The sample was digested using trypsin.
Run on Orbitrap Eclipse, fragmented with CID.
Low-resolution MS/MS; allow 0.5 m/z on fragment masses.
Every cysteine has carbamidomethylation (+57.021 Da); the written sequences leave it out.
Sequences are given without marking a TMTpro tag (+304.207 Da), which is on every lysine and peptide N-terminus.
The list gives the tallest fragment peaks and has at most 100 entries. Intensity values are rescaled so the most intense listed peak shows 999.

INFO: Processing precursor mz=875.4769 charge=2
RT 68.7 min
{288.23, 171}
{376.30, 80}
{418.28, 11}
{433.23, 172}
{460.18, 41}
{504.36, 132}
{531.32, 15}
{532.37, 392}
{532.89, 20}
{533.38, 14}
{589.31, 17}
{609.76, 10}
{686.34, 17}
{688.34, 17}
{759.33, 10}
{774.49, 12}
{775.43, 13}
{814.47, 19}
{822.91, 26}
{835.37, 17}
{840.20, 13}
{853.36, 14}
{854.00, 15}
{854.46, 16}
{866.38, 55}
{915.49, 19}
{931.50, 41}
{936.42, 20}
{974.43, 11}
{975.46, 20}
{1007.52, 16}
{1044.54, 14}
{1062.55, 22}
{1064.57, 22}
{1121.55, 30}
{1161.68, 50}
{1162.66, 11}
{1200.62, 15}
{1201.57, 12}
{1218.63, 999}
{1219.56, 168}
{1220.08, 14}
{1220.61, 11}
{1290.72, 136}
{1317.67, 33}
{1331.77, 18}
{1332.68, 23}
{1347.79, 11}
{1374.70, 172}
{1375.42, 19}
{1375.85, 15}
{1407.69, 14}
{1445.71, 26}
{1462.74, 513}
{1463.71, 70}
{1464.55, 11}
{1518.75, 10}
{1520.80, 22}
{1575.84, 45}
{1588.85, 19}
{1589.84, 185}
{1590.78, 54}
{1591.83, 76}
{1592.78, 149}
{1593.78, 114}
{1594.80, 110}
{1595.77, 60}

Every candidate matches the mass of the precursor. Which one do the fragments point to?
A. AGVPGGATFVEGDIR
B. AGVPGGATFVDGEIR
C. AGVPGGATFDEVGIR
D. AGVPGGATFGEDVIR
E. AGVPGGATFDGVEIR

Option A. Matching the b and y ions to the spectrum gives 28 for A, 25 for B, 23 for C, 23 for D and 23 for E.

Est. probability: 99%
Fragment matches: {"y2+": 288.23, "y4+": 460.18, "y5+": 589.31, "y6+": 688.34, "y10+": 1064.57, "y10++": 532.89, "y11+": 1121.55, "y12+": 1218.63, "y13+": 1317.67, "y14+": 1374.70, "b1+": 376.30, "b2+": 433.23, "b3+": 532.37, "b7+": 814.47, "b8+": 915.49, "b9+": 1062.55, "b10+": 1161.68, "b11+": 1290.72, "b13+": 1462.74, "b14+": 1575.84, "b13-NH3+": 1445.71, "a3+": 504.36, "parent-H2O++": 866.38, "b10+ M+1": 1162.66, "y12+ M+1": 1219.56, "b13+ M+1": 1463.71}